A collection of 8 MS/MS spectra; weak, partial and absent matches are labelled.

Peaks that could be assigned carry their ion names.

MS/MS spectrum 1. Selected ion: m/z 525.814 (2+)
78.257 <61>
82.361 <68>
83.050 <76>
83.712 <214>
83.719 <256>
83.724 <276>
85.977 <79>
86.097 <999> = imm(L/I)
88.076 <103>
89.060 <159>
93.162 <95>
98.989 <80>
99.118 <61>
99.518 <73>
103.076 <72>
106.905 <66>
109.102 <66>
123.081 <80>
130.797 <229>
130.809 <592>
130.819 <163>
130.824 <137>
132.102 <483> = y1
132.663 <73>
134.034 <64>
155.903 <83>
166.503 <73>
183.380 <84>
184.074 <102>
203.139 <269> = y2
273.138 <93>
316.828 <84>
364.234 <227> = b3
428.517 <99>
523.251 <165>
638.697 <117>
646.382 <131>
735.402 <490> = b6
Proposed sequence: LHLLEEIAL - 0.75
Precursor neutral mass: 1049.613 Da

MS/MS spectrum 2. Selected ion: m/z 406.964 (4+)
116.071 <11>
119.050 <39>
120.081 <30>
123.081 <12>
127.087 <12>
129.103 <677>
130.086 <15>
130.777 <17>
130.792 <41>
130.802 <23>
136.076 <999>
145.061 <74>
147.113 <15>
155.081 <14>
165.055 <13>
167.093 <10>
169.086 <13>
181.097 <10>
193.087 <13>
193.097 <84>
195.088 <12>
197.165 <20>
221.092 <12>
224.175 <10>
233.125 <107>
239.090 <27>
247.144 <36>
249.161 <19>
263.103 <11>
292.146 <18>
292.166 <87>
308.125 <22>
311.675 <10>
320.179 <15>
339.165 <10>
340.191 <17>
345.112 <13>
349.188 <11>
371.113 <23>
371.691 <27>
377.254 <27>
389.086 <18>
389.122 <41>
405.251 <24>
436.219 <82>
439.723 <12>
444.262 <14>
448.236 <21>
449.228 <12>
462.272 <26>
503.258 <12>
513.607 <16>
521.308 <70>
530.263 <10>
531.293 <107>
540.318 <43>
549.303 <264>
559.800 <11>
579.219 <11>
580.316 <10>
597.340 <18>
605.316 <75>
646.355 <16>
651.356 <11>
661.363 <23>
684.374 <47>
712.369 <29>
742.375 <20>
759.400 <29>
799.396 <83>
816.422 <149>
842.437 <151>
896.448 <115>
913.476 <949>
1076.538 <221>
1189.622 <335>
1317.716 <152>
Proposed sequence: no peptide assigned
Precursor neutral mass: 1623.827 Da

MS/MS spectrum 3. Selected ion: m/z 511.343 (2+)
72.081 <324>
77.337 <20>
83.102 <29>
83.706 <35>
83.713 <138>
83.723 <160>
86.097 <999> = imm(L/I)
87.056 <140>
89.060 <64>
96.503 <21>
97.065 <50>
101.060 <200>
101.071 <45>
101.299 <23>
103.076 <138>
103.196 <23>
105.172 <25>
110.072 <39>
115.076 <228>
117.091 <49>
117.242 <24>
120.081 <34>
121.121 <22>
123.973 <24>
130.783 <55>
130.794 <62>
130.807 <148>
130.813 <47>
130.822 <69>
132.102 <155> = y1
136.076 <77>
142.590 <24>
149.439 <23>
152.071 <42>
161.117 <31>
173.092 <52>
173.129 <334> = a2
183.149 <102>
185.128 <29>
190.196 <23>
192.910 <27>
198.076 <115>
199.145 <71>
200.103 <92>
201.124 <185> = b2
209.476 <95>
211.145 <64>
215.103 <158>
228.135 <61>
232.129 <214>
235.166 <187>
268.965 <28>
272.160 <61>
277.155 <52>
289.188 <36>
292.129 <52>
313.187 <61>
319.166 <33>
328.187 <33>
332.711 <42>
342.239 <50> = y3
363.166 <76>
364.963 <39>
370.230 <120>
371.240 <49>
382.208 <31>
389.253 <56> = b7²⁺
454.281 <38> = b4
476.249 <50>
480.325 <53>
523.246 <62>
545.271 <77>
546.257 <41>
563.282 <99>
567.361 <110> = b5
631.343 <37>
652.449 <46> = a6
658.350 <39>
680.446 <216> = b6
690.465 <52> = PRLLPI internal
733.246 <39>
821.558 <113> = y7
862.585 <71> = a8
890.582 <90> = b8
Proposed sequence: ISPRLLPIL - 0.75
Precursor neutral mass: 1020.671 Da

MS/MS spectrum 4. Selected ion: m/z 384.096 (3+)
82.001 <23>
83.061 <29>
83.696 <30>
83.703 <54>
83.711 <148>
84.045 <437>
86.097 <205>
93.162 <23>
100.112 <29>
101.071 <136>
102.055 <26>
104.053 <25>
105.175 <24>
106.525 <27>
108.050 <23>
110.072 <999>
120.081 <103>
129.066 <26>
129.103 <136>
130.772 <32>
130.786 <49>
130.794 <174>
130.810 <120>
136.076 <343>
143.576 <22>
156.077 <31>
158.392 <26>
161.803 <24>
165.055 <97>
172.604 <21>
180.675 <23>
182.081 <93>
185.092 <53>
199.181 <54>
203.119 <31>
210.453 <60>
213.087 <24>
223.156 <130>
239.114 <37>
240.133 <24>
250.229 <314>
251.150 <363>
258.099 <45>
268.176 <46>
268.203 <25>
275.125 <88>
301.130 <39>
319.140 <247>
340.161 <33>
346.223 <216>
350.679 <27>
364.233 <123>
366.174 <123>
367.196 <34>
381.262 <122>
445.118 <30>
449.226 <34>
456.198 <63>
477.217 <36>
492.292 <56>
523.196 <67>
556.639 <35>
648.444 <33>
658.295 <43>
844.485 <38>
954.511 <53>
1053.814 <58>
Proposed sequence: no reliable match
Precursor neutral mass: 1149.266 Da

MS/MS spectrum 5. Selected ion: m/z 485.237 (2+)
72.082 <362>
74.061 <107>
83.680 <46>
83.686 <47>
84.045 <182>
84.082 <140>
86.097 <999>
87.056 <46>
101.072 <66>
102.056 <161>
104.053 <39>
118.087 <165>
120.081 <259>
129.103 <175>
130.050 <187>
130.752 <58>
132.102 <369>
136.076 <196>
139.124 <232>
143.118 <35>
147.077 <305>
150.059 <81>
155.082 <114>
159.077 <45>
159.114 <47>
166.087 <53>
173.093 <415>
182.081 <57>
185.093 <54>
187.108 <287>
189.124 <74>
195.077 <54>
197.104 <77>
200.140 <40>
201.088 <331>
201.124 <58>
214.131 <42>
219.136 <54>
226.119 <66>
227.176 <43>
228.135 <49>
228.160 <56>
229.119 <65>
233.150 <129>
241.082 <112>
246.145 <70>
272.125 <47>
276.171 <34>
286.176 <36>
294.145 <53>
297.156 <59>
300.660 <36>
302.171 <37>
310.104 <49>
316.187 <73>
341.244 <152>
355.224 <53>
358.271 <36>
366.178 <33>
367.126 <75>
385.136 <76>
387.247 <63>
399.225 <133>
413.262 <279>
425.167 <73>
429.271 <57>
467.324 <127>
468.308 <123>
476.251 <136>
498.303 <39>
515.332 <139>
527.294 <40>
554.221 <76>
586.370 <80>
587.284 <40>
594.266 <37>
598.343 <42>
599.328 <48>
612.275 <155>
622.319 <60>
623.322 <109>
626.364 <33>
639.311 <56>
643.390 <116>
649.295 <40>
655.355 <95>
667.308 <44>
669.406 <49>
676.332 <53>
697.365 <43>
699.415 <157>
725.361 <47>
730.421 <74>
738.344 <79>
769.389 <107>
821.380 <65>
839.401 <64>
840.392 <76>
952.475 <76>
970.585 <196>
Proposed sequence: not identified
Precursor neutral mass: 968.459 Da

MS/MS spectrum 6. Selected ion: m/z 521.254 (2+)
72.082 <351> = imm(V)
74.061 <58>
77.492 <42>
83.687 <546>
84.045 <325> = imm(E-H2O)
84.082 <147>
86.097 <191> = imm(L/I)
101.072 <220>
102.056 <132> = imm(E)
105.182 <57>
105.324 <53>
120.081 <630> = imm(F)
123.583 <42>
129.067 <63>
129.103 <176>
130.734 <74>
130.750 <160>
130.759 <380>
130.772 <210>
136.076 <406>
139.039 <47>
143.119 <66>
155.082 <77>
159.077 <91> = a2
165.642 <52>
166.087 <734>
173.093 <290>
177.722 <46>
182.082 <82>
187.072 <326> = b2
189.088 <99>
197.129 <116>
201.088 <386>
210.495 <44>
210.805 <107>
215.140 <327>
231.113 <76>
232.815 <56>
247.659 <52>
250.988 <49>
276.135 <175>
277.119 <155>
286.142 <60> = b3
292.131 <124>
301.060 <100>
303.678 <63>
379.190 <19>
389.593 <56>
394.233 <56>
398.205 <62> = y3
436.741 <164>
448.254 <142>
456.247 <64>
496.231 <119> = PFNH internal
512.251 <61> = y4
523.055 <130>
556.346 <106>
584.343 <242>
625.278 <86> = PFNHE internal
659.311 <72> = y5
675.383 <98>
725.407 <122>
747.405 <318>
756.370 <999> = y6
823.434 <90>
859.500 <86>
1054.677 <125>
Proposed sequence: GEVPFNHEI - 0.90
Cleavages seen: 5 of 8 | Precursor neutral mass: 1040.493 Da | Order not shown by the fragments: G1-E2, H7-I9

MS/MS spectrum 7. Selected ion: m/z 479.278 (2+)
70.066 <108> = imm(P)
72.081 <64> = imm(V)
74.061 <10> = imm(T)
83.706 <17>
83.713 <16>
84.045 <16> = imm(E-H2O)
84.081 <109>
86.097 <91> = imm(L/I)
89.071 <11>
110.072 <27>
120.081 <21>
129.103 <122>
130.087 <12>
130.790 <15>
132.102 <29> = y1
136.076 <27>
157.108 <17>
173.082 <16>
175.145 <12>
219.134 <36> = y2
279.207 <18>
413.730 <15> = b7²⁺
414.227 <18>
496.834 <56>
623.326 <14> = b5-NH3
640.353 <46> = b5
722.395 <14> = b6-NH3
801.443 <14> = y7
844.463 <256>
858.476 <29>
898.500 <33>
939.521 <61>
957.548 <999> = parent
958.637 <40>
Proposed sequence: RPRTEVSL - 0.90
Cleavages seen: 4 of 7 | Precursor neutral mass: 956.541 Da | Order not shown by the fragments: P2-E5

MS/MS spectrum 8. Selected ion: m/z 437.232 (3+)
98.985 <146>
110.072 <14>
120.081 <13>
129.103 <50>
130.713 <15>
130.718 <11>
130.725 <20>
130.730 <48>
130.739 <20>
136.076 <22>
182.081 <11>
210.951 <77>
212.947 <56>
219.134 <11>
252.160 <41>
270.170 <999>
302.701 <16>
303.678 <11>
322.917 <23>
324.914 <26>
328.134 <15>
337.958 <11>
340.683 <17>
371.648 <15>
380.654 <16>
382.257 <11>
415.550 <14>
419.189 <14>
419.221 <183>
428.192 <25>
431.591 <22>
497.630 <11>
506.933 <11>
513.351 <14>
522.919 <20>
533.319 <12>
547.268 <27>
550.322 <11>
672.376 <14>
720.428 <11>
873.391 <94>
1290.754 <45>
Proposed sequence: no reliable match
Precursor neutral mass: 1308.674 Da

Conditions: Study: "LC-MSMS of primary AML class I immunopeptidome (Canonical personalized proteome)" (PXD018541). The sample was prepared from Homo sapiens. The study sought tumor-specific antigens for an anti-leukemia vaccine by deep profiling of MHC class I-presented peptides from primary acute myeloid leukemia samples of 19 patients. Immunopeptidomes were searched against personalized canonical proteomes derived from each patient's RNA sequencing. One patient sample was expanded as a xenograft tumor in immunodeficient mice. The peptides were not produced by a protease digestion step. Run on Q Exactive HF.